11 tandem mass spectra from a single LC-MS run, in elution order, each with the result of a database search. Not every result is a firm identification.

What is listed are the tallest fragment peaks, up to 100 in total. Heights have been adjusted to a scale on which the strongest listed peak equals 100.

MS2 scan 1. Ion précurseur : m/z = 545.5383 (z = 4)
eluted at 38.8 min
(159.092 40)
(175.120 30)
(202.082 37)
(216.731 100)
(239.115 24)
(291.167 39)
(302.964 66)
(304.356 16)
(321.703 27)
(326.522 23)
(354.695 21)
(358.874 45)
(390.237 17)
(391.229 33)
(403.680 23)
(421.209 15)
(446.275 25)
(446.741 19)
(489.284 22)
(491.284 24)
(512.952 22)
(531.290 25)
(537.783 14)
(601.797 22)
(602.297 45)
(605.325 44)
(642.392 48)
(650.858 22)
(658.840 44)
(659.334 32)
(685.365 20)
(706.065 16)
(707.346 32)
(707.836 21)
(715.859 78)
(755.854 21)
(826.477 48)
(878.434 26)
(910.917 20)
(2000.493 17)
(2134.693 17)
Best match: HTSKNLKAPPPESWNTVSGK as its M+1 isotope
Confidence in the match: highly likely, 90%
Marked peaks: y3 at 291.167; y4 at 390.237; y5 at 491.284; y6 at 605.325; y8 at 878.434; b2 at 239.115; b9²⁺ at 489.284; b9³⁺ at 326.522; b10³⁺ at 358.874; b11³⁺ at 391.229; b12²⁺ at 650.858; b13-H2O²⁺ at 685.365; int PPPE at 421.209; immonium W at 159.092

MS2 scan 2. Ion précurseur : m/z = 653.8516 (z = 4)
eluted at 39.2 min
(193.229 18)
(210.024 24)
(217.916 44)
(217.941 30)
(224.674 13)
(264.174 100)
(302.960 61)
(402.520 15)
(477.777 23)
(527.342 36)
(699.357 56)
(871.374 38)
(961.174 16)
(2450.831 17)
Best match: ILKTVNATGSSAAPGSSDKPSDPRVR as its M+1 isotope
Confidence in the match: about even, 60%
Marked peaks: y4 at 527.342; y4²⁺ at 264.174; y8²⁺ at 477.777; y13²⁺ at 699.357

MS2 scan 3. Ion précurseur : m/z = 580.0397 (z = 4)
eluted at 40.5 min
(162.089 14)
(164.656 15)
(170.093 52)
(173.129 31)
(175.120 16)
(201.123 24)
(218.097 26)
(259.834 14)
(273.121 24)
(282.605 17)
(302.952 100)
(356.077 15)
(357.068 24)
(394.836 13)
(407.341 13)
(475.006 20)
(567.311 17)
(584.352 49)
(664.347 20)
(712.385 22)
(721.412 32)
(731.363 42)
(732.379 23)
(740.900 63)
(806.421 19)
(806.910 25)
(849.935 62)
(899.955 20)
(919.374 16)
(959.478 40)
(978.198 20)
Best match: NMSGQVSMGPAFIHHHPPKSR as its M+2 isotope
Confidence in the match: highly likely, 90%
Marked peaks: y1 at 175.120; y5 at 584.352; y6 at 721.412; y12²⁺ at 712.385; y13²⁺ at 740.900; y14²⁺ at 806.421; y15²⁺ at 849.935; a2 at 218.097; int SGQ at 273.121

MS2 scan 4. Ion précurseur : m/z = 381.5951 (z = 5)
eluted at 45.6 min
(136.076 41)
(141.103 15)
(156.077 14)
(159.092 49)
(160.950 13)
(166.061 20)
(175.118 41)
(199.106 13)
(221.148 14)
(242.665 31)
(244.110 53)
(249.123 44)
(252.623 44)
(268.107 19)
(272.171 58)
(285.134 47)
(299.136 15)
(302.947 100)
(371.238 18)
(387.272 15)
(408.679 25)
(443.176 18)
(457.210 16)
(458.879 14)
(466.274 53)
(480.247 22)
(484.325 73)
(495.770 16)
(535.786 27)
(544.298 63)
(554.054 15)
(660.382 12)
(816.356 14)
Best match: KC[+57.0215]GWFHPPANEIYRK as its M+1 isotope
Confidence in the match: about even, 60%
Marked peaks: y3 at 466.274; y8²⁺ at 495.770; y9²⁺ at 544.298; b6 at 816.356; b6²⁺ at 408.679; b7²⁺ at 457.210; y9-NH3²⁺ at 535.786; immonium Y at 136.076; immonium W at 159.092

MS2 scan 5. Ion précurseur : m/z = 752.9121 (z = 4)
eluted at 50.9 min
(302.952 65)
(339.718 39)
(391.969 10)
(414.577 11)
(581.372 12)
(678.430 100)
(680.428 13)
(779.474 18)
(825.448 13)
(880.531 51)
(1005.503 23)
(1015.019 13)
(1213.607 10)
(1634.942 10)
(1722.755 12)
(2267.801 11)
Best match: QSQIQKEATAQKPTGSVGSTVTTPPPLVR as its M+2 isotope
Confidence in the match: about even, 60%
Marked peaks: y5 at 581.372; y6 at 678.430; y6²⁺ at 339.718; y7 at 779.474; y8 at 880.531; b11 at 1213.607; b20-H2O²⁺ at 1005.503

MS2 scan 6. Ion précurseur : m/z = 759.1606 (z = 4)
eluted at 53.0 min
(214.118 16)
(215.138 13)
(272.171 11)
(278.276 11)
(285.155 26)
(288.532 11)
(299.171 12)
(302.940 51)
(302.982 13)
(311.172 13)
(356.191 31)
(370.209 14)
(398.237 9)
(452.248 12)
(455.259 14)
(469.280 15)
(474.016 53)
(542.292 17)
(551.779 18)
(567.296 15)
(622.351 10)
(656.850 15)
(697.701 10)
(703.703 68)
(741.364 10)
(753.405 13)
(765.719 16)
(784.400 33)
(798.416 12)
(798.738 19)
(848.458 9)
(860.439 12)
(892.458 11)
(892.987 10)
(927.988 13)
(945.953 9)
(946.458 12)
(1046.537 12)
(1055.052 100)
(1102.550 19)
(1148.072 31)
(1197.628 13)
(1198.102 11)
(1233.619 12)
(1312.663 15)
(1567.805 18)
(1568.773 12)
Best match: VAVNALAVGEPGTASKPASPIGGPTQEEKTR as its M+1 isotope
Confidence in the match: highly likely, 90%
Marked peaks: y10 at 1102.550; y10²⁺ at 551.779; y12 at 1312.663; y12²⁺ at 656.850; y15 at 1567.805; y15²⁺ at 784.400; y16²⁺ at 848.458; y21²⁺ at 1055.052; y21³⁺ at 703.703; y23²⁺ at 1148.072; y23³⁺ at 765.719; y24²⁺ at 1197.628; y24³⁺ at 798.738; b5 at 455.259; y21-NH3²⁺ at 1046.537; b7-NH3 at 622.351; int VN at 214.118; int AVN at 285.155; int NAL at 299.171; int AVNA at 356.191; int NALA at 370.209; int VNAL at 398.237; int PGTASK at 542.292

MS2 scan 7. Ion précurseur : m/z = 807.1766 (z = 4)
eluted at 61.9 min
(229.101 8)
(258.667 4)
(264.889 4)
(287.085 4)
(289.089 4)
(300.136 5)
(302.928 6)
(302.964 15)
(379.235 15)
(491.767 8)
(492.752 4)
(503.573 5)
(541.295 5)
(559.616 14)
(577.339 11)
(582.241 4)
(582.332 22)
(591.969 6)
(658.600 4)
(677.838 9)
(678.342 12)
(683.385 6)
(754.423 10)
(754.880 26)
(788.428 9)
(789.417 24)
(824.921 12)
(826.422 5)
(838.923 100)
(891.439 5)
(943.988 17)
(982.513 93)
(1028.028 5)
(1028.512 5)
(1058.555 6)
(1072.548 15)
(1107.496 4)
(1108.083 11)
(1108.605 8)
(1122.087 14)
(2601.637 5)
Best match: REEAARLAQEEAPGPAPLVSAVPMATPAPAAR as its M+1 isotope
Confidence in the match: highly likely, 90%
Marked peaks: y6 at 582.332; y7 at 683.385; y8 at 754.423; y10 at 982.513; y10²⁺ at 491.767; y11²⁺ at 541.295; b12²⁺ at 677.838; b14²⁺ at 754.880; b16²⁺ at 838.923; b16³⁺ at 559.616; b17³⁺ at 591.969; b18²⁺ at 943.988; b21²⁺ at 1072.548; b22²⁺ at 1122.087; b20-H2O²⁺ at 1028.028; b20-NH3²⁺ at 1028.512; int PM at 229.101; int PMA at 300.136; int PAPL at 379.235; b12²⁺ 13C at 678.342

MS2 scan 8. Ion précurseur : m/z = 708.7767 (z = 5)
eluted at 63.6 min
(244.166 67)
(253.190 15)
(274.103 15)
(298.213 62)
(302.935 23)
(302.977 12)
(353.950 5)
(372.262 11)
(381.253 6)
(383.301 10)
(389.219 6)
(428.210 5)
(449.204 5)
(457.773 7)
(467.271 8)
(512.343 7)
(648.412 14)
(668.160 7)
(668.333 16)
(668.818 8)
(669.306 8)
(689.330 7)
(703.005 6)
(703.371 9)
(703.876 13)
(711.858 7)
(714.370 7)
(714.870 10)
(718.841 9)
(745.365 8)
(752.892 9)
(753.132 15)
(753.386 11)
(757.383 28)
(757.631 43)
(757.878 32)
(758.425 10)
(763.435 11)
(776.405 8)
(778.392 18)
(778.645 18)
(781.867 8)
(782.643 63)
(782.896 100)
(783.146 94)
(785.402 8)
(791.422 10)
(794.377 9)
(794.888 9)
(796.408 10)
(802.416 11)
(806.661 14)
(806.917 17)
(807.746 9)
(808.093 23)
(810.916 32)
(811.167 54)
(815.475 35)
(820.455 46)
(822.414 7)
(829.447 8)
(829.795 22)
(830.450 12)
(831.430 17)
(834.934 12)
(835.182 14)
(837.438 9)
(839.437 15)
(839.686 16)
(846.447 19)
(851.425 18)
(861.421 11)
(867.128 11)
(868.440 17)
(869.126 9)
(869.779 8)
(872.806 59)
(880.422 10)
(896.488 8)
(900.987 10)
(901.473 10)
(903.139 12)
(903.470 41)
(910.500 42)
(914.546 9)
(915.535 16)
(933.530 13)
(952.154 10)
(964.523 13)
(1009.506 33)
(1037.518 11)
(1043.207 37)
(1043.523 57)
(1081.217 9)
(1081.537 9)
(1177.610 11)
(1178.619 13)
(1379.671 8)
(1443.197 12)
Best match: ALLLTGDFSQAGNKGHHVWVTKDELGDYLKPK as its M+2 isotope
Confidence in the match: highly likely, 95%
Marked peaks: y2 at 244.166; y3 at 372.262; y5 at 648.412; y6 at 763.435; y7 at 820.455; y8 at 933.530; y8²⁺ at 467.271; y10 at 1177.610; y12²⁺ at 703.876; y14²⁺ at 846.447; y16²⁺ at 964.523; y21³⁺ at 807.746; y22³⁺ at 831.430; y24³⁺ at 903.139; y25³⁺ at 952.154; y27³⁺ at 1009.506; y28³⁺ at 1043.207; b3 at 298.213; b5 at 512.343; b24³⁺ at 869.126; y8-H2O at 915.535; y14-H2O²⁺ at 837.438; int TGD at 274.103; int LGDY at 449.204; y24³⁺ 13C at 903.470; y10 13C at 1178.619

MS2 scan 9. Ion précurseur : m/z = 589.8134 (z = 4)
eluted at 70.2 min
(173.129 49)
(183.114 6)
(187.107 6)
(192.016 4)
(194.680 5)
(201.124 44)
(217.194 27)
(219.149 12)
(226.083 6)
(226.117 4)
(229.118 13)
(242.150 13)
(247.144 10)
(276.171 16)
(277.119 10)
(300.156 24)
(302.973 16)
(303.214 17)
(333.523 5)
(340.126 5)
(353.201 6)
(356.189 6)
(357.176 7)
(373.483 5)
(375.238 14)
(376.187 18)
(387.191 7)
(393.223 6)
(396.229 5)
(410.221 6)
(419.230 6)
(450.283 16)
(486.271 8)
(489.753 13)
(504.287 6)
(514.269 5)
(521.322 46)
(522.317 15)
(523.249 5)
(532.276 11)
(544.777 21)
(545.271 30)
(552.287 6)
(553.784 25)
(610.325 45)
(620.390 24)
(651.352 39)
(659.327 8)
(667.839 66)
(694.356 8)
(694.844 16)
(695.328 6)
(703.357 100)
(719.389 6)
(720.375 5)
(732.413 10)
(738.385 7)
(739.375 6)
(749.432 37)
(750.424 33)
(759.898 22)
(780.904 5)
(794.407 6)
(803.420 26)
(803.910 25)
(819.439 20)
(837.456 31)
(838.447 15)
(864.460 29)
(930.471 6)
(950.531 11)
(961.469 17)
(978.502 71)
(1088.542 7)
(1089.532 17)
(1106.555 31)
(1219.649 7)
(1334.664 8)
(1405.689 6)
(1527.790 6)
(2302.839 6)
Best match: not identified

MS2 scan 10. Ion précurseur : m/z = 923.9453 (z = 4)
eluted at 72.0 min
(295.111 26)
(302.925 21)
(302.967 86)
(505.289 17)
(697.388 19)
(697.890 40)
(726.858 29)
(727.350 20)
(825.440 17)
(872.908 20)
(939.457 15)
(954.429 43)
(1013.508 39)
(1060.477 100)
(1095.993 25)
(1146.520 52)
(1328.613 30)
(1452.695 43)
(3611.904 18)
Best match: YRPTKNYLSYLTAPDYSAFETDIMRNEFER as its M+2 isotope
Confidence in the match: about even, 55%
Marked peaks: y14²⁺ at 872.908; y15²⁺ at 954.429; y17²⁺ at 1060.477; y18²⁺ at 1095.993; y19²⁺ at 1146.520

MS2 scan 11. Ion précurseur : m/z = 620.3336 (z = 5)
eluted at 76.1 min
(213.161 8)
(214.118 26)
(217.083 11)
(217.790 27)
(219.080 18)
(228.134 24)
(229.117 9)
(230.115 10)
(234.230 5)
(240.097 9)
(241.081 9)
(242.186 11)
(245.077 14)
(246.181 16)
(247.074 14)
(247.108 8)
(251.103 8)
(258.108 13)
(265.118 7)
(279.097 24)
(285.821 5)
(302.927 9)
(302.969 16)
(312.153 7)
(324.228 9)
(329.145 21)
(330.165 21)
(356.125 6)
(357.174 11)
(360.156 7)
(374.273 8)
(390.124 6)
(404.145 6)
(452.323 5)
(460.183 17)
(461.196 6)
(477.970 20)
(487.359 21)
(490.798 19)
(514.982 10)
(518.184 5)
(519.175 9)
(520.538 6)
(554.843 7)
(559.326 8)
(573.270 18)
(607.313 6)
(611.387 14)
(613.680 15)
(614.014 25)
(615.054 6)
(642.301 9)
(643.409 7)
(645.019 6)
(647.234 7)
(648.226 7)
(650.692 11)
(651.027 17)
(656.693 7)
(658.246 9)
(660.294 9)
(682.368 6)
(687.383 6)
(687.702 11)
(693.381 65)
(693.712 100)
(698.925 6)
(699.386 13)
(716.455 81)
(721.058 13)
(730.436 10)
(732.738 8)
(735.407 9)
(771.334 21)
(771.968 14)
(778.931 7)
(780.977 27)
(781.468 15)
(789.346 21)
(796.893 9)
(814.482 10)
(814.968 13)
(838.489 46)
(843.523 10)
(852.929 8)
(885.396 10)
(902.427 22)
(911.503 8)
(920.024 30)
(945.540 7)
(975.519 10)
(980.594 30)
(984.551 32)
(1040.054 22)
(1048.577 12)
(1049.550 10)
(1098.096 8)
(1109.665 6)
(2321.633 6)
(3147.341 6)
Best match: NVDMLSELVQEYDEPILKHLQDIKVK as its M+1 isotope
Confidence in the match: almost certain, 99%
Marked peaks: y2 at 246.181; y3 at 374.273; y4 at 487.359; y6 at 730.436; y7 at 843.523; y8 at 980.594; y8²⁺ at 490.798; y9²⁺ at 554.843; y10²⁺ at 611.387; y12²⁺ at 716.455; y12³⁺ at 477.970; y13²⁺ at 780.977; y14²⁺ at 838.489; y14³⁺ at 559.326; y15²⁺ at 920.024; y15³⁺ at 613.680; y16²⁺ at 984.551; y16³⁺ at 656.693; y17²⁺ at 1048.577; y17³⁺ at 699.386; y18²⁺ at 1098.096; b2 at 214.118; b3 at 329.145; b4 at 460.183; b5 at 573.270; b6 at 660.294; b7 at 789.346; b8 at 902.427; y13-H2O²⁺ at 771.968; y15-NH3²⁺ at 911.503; y16-H2O²⁺ at 975.519; y17-NH3²⁺ at 1040.054; b6-H2O at 642.301; b7-H2O at 771.334; b8-NH3 at 885.396; int LV at 213.161; int SE at 217.083; int DM-CO at 219.080; int VQ at 228.134; int DI at 229.117; int QE-CO at 230.115; int QE-H2O at 240.097; int LK at 242.186; int DE at 245.077; int DM at 247.074; int YD-CO at 251.103; int QE at 258.108; int YD at 279.097; int LSE-H2O at 312.153; int PIL at 324.228; int LSE at 330.165; int VQE at 357.174; int DML at 360.156; int PILK at 452.323; y15³⁺ 13C at 614.014

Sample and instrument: Sample from Homo sapiens. The proteins underwent trypsin digestion. Acquisition: HCD on Q Exactive HF.